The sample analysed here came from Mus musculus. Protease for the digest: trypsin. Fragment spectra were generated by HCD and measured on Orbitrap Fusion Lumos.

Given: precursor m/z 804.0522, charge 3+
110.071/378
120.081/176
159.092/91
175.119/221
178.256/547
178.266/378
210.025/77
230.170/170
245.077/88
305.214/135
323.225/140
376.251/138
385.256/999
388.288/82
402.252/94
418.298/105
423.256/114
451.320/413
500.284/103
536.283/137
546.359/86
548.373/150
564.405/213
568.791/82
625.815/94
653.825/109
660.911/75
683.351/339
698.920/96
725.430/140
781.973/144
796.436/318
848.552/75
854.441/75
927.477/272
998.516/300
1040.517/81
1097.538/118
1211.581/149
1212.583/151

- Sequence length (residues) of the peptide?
  It contains 18 residues.

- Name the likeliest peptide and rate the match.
  [+304.2071]-AC[+57.0215]FLMAHNGWVM[+15.9949]GDDPLR
Estimated confidence: very strong, 99%

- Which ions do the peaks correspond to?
  y1 at 175.119 | y3 at 385.256 | y4 at 500.284 | b1 at 376.251 | b2 at 536.283 | b3 at 683.351 | b4 at 796.436 | b5 at 927.477 | b6 at 998.516 | b9²⁺ at 653.825 | y8-CH4SO at 854.441 | y9-CH4SO at 1040.517 | y10-CH4SO at 1097.538 | y11-CH4SO at 1211.581 | Imm-H at 110.071 | Imm-F at 120.081 | Imm-W at 159.092 | tag ion at 305.214 | y11-CH4SO+i at 1212.583

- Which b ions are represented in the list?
  b1, b2, b3, b4, b5, b6 and b9.